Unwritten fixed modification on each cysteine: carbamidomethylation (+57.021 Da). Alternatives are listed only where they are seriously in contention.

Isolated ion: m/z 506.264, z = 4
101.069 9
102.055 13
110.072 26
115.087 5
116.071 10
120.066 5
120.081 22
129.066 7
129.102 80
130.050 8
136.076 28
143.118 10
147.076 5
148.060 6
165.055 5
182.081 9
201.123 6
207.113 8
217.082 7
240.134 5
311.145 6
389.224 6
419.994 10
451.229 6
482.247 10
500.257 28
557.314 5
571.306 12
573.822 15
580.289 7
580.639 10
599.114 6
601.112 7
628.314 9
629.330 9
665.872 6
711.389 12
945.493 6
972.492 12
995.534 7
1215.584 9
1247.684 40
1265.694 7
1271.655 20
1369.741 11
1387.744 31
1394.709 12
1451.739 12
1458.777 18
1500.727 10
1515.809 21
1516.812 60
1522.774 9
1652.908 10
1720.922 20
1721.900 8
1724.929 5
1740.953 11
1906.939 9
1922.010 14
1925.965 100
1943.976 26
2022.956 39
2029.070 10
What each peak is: y10^2 at 573.822, y11 +T at 1247.684, y12 +M[+15.9949] at 1394.709, y13 +G at 1451.739, y14 +A at 1522.774, b5 at 500.257, b7 +AG at 628.314, y2-18 at 201.123, y13-64 at 1387.744, y14-64 at 1458.777, b5-18 at 482.247, imm. Q at 101.069, imm. Y at 136.076
Possible peptides:
#1 RGASQAGM[+15.9949]TGYGRPRQIIS | probable, 90%
Mods: oxidation on M8
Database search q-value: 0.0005
Protein: Transgelin (Tagln, P37804)
Location: 183-201
Neutral mass: 2021.027 Da

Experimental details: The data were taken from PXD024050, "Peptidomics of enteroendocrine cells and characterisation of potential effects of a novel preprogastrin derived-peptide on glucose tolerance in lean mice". The biological source of the sample is Mus musculus. Sample preparation did not include digestion with a protease. The mass spectrometer was Q Exactive.